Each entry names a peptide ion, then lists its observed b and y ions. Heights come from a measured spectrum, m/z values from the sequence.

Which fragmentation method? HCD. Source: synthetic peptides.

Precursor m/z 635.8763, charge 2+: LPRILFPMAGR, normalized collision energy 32
175.119 [72.0%] "y1"
367.245 [47.0%] "b3"
419.271 [36.0%] "b7 2+"
530.808 [80.0%] "y9 2+"
531.271 [53.0%] "y5"
579.334 [35.0%] "y10 2+"
593.413 [16.0%] "b5"
678.339 [39.0%] "y6"
740.482 [79.0%] "b6"
791.423 [59.0%] "y7"
904.507 [100.0%] "y8"
968.575 [29.0%] "b8"
1039.612 [21.0%] "b9"
1096.634 [38.0%] "b10"

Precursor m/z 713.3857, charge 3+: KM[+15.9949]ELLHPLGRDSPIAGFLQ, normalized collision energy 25
147.076 [100.0%] "y1"
260.160 [60.0%] "y2"
276.138 [3.0%] "b2"
384.707 [8.0%] "b6 2+"
407.229 [4.0%] "y3"
464.250 [6.0%] "y4"
489.776 [3.0%] "b8 2+"
535.287 [7.0%] "y5"
631.348 [5.0%] "b5"
653.850 [5.0%] "b11 2+"
685.875 [12.0%] "y13 2+"
697.366 [6.0%] "b12 2+"
745.424 [2.0%] "y7"
745.893 [1.0%] "b13 2+"
754.404 [1.0%] "y14 2+"
768.407 [13.0%] "b6"
802.435 [17.0%] "b14 2+"
832.456 [1.0%] "y8"
837.953 [21.0%] "b15 2+"
866.464 [36.0%] "b16 2+"
932.010 [3.0%] "y17 2+"
939.998 [79.0%] "b17 2+"
996.540 [66.0%] "b18 2+"
1005.527 [5.0%] "y18 2+"
1160.606 [2.0%] "y11"

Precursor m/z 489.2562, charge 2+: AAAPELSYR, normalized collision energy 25
143.081 [18.0%] "b2"
214.119 [11.0%] "b3"
382.701 [100.0%] "y6 2+"
418.219 [27.0%] "y7 2+"
425.214 [4.0%] "y3"
538.298 [6.0%] "y4"
667.341 [6.0%] "y5"
764.394 [35.0%] "y6"
835.431 [7.0%] "y7"

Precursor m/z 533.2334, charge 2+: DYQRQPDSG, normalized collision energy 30
163.071 [45.1%] "y2"
279.098 [29.4%] "b2"
346.162 [9.8%] "b5 2+"
375.151 [58.8%] "y4"
394.688 [13.7%] "b6 2+"
495.717 [9.8%] "b8 2+"
563.257 [29.4%] "b4"
659.311 [56.9%] "y6"
691.316 [100.0%] "b5"
787.369 [82.4%] "y7"
788.369 [25.5%] "b6"
903.396 [49.0%] "b7"

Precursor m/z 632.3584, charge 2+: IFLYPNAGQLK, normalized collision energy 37
147.113 [4.0%] "y1"
260.197 [6.0%] "y2"
261.160 [100.0%] "b2"
364.208 [10.0%] "y7 2+"
374.244 [10.0%] "b3"
388.255 [3.0%] "y3"
445.277 [14.0%] "y4"
445.740 [2.0%] "y8 2+"
516.314 [14.0%] "y5"
630.357 [9.0%] "y6"
727.410 [59.0%] "y7"
890.473 [13.0%] "y8"
1003.557 [6.0%] "y9"
1150.625 [1.0%] "y10"

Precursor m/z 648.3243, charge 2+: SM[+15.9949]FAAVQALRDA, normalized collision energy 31
235.075 [96.0%] "b2"
361.183 [19.0%] "y3"
382.143 [45.0%] "b3"
453.180 [15.0%] "b4"
474.267 [14.0%] "y4"
524.217 [14.0%] "b5"
545.304 [26.0%] "y5"
623.286 [3.0%] "b6"
673.363 [54.0%] "y6"
772.431 [57.0%] "y7"
843.468 [82.0%] "y8"
914.505 [60.0%] "y9"
1061.574 [100.0%] "y10"

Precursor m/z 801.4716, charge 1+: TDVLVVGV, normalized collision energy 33
175.108 [2.0%] "y2"
217.082 [15.0%] "b2"
274.176 [3.0%] "y3"
316.150 [100.0%] "b3"
429.234 [54.0%] "b4"
528.303 [18.0%] "b5"

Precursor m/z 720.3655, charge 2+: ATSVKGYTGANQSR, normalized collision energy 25
541.273 [20.0%] "y10 2+"
634.323 [20.0%] "y12 2+"
733.359 [20.0%] "y7"
953.444 [100.0%] "y9"
1081.538 [20.0%] "y10"

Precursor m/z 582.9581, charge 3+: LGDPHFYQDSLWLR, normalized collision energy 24
171.113 [20.0%] "b2"
175.119 [8.0%] "y1"
237.645 [4.0%] "y3 2+"
260.629 [1.0%] "b5 2+"
286.140 [25.0%] "b3"
288.203 [13.0%] "y2"
294.187 [5.0%] "y4 2+"
334.164 [3.0%] "b6 2+"
337.703 [2.0%] "y5 2+"
415.695 [3.0%] "b7 2+"
459.246 [3.0%] "y7 2+"
474.282 [62.0%] "y3"
479.725 [10.0%] "b8 2+"
520.251 [5.0%] "b5"
537.238 [19.0%] "b9 2+"
540.777 [2.0%] "y8 2+"
580.754 [15.0%] "b10 2+"
587.366 [26.0%] "y4"
637.296 [2.0%] "b11 2+"
667.320 [4.0%] "b6"
674.398 [23.0%] "y5"
682.841 [13.0%] "y10 2+"
731.367 [100.0%] "y11 2+"
788.881 [13.0%] "y12 2+"
789.425 [23.0%] "y6"
817.392 [63.0%] "y13 2+"
830.383 [5.0%] "b7"
917.484 [6.0%] "y7"
958.442 [2.0%] "b8"
1073.469 [2.0%] "b9"
1080.547 [5.0%] "y8"
1160.501 [4.0%] "b10"
1227.616 [4.0%] "y9"
1273.585 [2.0%] "b11"

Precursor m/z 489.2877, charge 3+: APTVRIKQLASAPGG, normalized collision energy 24
169.097 [5.0%] "b2"
230.114 [100.0%] "y3"
270.145 [2.0%] "b3"
301.151 [3.0%] "y4"
447.780 [1.0%] "b8 2+"
504.322 [4.0%] "b9 2+"
525.314 [2.0%] "b5"
539.840 [7.0%] "b10 2+"
583.356 [21.0%] "b11 2+"
618.875 [92.0%] "b12 2+"
638.398 [3.0%] "b6"
649.383 [7.0%] "y13 2+"
695.912 [6.0%] "b14 2+"
697.909 [3.0%] "y14 2+"

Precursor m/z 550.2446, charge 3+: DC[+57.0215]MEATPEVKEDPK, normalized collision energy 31
147.113 [10.0%] "y1"
244.166 [100.0%] "y2"
276.065 [44.0%] "b2"
407.105 [4.0%] "b3"
471.251 [10.0%] "y8 2+"
488.235 [1.0%] "y4"
521.774 [4.0%] "y9 2+"
536.148 [3.0%] "b4"
557.293 [6.0%] "y10 2+"
607.185 [1.0%] "b5"
616.330 [4.0%] "y5"
621.814 [8.0%] "y11 2+"
687.334 [11.0%] "y12 2+"
715.398 [4.0%] "y6"
844.441 [2.0%] "y7"
941.494 [25.0%] "y8"
1042.542 [3.0%] "y9"
1113.579 [5.0%] "y10"
1242.621 [1.0%] "y11"

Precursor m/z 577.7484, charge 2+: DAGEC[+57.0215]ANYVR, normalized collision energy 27
175.119 [15.0%] "y1"
187.071 [59.0%] "b2"
244.093 [25.0%] "b3"
274.187 [14.0%] "y2"
373.135 [15.0%] "b4"
391.684 [27.0%] "y6 2+"
437.251 [16.0%] "y3"
456.206 [3.0%] "y7 2+"
484.716 [11.0%] "y8 2+"
520.235 [4.0%] "y9 2+"
533.166 [3.0%] "b5"
551.294 [30.0%] "y4"
604.203 [2.0%] "b6"
622.331 [49.0%] "y5"
782.361 [100.0%] "y6"
881.309 [2.0%] "b8"
911.404 [14.0%] "y7"
968.425 [47.0%] "y8"